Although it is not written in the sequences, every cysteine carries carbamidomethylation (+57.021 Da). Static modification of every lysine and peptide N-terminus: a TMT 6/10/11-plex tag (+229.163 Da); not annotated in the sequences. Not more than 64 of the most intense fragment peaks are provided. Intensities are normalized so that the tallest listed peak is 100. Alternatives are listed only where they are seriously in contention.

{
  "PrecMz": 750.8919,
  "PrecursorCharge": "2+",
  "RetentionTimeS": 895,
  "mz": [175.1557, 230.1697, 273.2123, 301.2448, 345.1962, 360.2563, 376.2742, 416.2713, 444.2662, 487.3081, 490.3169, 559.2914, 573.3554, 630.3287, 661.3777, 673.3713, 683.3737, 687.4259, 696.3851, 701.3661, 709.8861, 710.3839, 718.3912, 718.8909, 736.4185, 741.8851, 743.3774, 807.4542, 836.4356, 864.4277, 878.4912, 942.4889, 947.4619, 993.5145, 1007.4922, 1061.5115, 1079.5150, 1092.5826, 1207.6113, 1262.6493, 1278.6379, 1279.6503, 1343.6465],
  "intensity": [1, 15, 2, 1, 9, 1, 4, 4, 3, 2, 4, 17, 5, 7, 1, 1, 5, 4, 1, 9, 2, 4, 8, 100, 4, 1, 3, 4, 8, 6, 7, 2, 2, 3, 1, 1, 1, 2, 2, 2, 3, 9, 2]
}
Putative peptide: DVDAAYM[Oxidation]NK - 99%
Modifications: oxidation on M7 | Theoretical neutral mass: 1499.7696 Da | Precursor error: -0.2 ppm | Intensity explained: 80% | Backbone bonds with an ion: 8 of 8 | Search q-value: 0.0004 | Residues whose order the peaks leave open: none
Ions assigned:
376.2742 y1
490.3169 y2
942.4889 y6
345.1962 b1
444.2662 b2
559.2914 b3
630.3287 b4
701.3661 b5
864.4277 b6
573.3554 y3-CH4SO
736.4185 y4-CH4SO
807.4542 y5-CH4SO
878.4912 y6-CH4SO
993.5145 y7-CH4SO
1092.5826 y8-CH4SO
947.4619 b7-CH4SO
1061.5115 b8-CH4SO
416.2713 a2
673.3713 a5
836.4356 a6
718.8909 precursor-CH4SO 2+
741.8851 precursor-H2O 2+
230.1697 cleaved tag

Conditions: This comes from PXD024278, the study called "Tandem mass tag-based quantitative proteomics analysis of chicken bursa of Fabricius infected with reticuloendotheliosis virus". Species of origin: Gallus gallus. Recorded for this sample: strain: specific-pathogen-free chicken; material: bursa of Fabricius; fraction: 5. The peptides come from proteins digested with trypsin. MS2 spectra: HCD, acquired on Q Exactive Plus.